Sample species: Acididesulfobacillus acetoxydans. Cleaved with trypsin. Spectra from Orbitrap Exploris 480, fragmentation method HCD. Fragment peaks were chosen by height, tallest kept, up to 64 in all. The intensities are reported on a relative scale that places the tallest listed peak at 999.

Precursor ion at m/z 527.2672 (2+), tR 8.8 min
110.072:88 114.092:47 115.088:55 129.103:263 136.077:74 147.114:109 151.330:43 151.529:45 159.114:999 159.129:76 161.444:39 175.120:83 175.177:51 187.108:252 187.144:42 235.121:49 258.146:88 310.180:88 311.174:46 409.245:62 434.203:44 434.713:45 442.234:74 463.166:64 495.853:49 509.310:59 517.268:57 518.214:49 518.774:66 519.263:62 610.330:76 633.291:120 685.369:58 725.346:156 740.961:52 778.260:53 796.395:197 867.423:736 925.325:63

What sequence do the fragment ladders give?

The neutral mass is 1052.520 Da for the 2+ precursor at m/z 527.2672.

Starting from water plus a proton (19.018), the y series reads from the C-terminus:
y1 147.114: +128.096 = K
y2 310.180: +163.066 = Y
y3 409.245: +99.065 = V
y5 610.330: +201.085 = tentatively N + S, order unknown
y6 725.346: +115.016 = D
y7 796.395: +71.049 = A
y8 867.423: +71.028 = A
Gap from the last y ion to MH+: 186.10 = tentatively S + V, order unknown

b ions read from the N-terminal end; the starting point is a proton (1.007):
b2 187.108: +186.101 = tentatively S + V, order unknown
b3 258.146: +71.038 = A

Result: {186.101}AAD{201.085}VYK, incomplete where a mass is shown.

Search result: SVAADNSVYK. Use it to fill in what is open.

186.101 Da is SV, whose residues add up to 186.100.
201.085 Da is NS, whose residues add up to 201.075.
Its calculated mass is 1052.514 Da, and the precursor gives 1052.520.

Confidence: 0.99
Peak labels:
  147.114 y1
  310.180 y2
  409.245 y3
  610.330 y5
  725.346 y6
  796.395 y7
  867.423 y8
  187.108 b2
  258.146 b3
  129.103 y1-H2O
  311.174 b4-H2O
  159.114 a2
  136.077 imm Y